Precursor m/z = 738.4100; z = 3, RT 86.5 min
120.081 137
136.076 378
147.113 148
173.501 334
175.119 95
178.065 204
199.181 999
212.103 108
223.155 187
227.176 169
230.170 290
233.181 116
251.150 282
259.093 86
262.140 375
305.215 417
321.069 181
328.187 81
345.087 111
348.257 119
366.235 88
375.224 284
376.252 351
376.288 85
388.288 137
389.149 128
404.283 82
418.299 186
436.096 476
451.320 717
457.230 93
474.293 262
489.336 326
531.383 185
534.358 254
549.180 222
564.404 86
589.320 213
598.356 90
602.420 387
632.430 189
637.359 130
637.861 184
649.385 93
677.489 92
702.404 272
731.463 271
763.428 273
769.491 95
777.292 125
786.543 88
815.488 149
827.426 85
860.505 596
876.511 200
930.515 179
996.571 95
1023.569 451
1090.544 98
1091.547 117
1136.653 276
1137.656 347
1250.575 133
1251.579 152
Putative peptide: (tmtpro)-AIIEEYLHLNDM(ox)K(tmtpro) (near certain)
Monoisotopic mass: 2212.2059 Da; Precursor error: +1.0 ppm; Backbone bonds with an ion: 11 of 12; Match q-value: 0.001; Measured neutral mass: 2212.208 Da; Stretches of unproven order: N10-D11
Fragment matches:
| m/z | ion |
|---|---|
| 451.320 | y1+ |
| 860.505 | b5+ |
| 1023.569 | b6+ |
| 305.215 | tag ion |
| 602.420 | b3+ |
| 136.076 | imm. Y |
| 376.252 | b1+ |
| 1137.656 | b7+ isotope |
| 489.336 | b2+ |
| 1136.653 | b7+ |
| 763.428 | y4-CH4SO+ |
| 731.463 | b4+ |
| 534.358 | y2-CH4SO+ |
| 876.511 | y5-CH4SO+ |
| 637.861 | b8++ isotope |
| 637.359 | b8++ |
| 348.257 | a1+ |
| 649.385 | y3-CH4SO+ |
| 598.356 | y2+ |
| 827.426 | y4+ |

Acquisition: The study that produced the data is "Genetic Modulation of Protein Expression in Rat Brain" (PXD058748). Organism of origin: Rattus norvegicus. Conditions of this sample: material: whole brain. Proteins were subjected to digestion with trypsin. Instrument and fragmentation method: Orbitrap Fusion, HCD.